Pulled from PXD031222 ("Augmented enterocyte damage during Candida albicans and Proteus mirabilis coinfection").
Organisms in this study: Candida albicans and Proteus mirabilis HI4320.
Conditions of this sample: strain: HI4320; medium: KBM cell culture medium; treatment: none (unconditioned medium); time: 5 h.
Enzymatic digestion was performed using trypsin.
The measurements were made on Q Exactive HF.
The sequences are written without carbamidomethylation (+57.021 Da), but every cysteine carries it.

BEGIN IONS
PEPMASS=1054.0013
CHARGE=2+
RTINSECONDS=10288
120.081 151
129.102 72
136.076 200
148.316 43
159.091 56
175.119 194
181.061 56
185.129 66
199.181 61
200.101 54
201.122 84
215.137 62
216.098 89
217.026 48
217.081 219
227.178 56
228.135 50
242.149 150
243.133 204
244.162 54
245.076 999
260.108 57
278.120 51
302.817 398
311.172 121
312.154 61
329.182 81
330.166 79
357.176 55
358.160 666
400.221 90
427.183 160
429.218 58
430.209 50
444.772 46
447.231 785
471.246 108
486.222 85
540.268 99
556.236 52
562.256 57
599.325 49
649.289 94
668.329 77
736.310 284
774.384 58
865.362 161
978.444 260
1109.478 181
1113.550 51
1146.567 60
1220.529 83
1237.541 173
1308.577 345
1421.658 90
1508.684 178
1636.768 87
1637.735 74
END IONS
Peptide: DEILQSLAQMLESSDGSQR (prob. 99%)
Modifications: none
Theoretical neutral mass: 2105.9899 Da
Precursor mass error: -0.9 ppm
Backbone bonds with an ion: 15 of 18
Protein's organism: Proteus mirabilis
Precursor neutral mass: 2105.988 Da
Order not shown by the fragments: D1-E2, G16-Q18
Annotated peaks: 175.119 is y1; 185.129 is int(LA); 200.101 is int(AQ); 201.122 is int(SL); 215.137 is int(EI-CO); 216.098 is int(QS); 217.081 is a2; 242.149 is int(LQ); 243.133 is int(EI); 245.076 is b2; 260.108 is int(QM); 311.172 is int(LQS-H2O); 329.182 is int(LQS); 330.166 is a3; 358.160 is b3; 400.221 is int(QSLA); 429.218 is y4-H2O; 430.209 is y4-NH3; 447.231 is y4; 471.246 is b4; 562.256 is y5; 649.289 is y6; 668.329 is b6-H2O; 736.310 is y7; 865.362 is y8; 978.444 is y9; 1109.478 is y10; 1220.529 is y11-NH3; 1237.541 is y11; 1308.577 is y12; 1421.658 is y13; 1508.684 is y14; 1636.768 is y15